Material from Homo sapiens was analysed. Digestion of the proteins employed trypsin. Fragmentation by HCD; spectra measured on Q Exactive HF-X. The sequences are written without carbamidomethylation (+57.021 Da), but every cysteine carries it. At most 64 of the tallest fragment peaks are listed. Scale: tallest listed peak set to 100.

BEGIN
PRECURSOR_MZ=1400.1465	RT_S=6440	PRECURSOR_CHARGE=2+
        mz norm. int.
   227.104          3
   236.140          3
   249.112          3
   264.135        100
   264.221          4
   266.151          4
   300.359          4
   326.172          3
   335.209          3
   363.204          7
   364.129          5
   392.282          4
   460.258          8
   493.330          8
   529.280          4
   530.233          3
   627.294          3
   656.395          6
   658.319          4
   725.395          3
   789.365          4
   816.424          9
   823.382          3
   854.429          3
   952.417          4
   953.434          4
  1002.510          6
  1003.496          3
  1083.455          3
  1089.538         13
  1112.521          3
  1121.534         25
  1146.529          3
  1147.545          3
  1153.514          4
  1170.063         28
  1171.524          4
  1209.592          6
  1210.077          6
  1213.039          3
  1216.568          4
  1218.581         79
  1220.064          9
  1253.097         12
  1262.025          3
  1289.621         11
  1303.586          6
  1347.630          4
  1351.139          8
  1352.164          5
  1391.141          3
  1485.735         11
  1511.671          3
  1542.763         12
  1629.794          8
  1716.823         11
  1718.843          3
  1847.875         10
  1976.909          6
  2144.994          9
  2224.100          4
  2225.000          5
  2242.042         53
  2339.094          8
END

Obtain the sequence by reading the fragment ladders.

Precursor m/z 1400.1465 at 2+ works out to 2798.278 Da neutral mass.

y ions: C-terminus first, starting mass water plus a proton (19.018):
y(n) 264.221: +245.203 = unidentified residues
y(n) 392.282: +128.061 = Q
y(n) 493.330: +101.048 = T
y(n) 656.395: +163.065 = Y
y(n) 816.424: +160.029 = C(+57.02)
y(n) 1002.510: +186.086 = W
y(n) 1089.538: +87.028 = S
y(n) 1218.581: +129.043 = E
y(n) 1289.621: +71.040 = A
y(n) 1485.735: +196.114 = a gap that could be P + V
y(n) 1542.763: +57.028 = G
y(n) 1629.794: +87.031 = S
y(n) 1716.823: +87.029 = S
y(n) 1847.875: +131.052 = M
y(n) 1976.909: +129.034 = E
y(n) 2144.994: +168.085 = a gap that could be A + P
y(n) 2242.042: +97.048 = P
y(n) 2339.094: +97.052 = P
Step from the final y ion to the whole peptide (MH+): 460.19 = unidentified residues

For the b series, read from the N-terminus and start from a proton (1.007):
b(n) 364.129: +363.122 = unidentified residues
b(n) 823.382: +459.253 = unidentified residues
b(n) 952.417: +129.035 = E
b(n) 1083.455: +131.038 = M

From b 364.129, y 2339.094 and the neutral mass: 97.07 = P

What the steps support is [gap 363.122]PPP[gap 168.085]EMSSG[gap 196.114]AESWCYTQ[gap 245.203]; they leave the rest open.

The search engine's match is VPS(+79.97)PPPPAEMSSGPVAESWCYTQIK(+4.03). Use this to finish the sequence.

363.122 = VPS(+79.97) (calculated 363.120)
168.085 = PA (calculated 168.090)
196.114 = PV (calculated 196.121)
245.203 = IK(+4.03) (calculated 245.204)
The peptide's calculated mass is 2798.263 Da.

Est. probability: 0.99
Labelled peaks: y(9) (1218.58), y(20) (2242.04), y(21)++ (1170.06), y(20)++ (1121.53), y(8) (1089.54), y(23)-H3PO4++ (1253.10), y(13) (1542.76), y(10) (1289.62), y(15) (1716.82), y(12) (1485.74), y(16) (1847.88), y(19) (2144.99), y(6) (816.42), precursor-H3PO4++ (1351.14), y(21) (2339.09), y(4) (493.33), b(5)-H3PO4 (460.26), y(14) (1629.79), b(4)-H3PO4 (363.20), y(17) (1976.91), y(5) (656.40), y(22)-NH3++ (1210.08), y(22)-H2O++ (1209.59), y(7) (1002.51), y(20)-NH3 (2225.00), b(3) (364.13), b(9) (952.42), y(3) (392.28), b(3)-H3PO4 (266.15), y(2) (264.22), b(13)-H3PO4 (1216.57), b(10) (1083.46), precursor-H2O++ (1391.14), b(9)-H3PO4 (854.43), y(20)-H2O++ (1112.52), b(8)-H3PO4 (725.40), b(8) (823.38)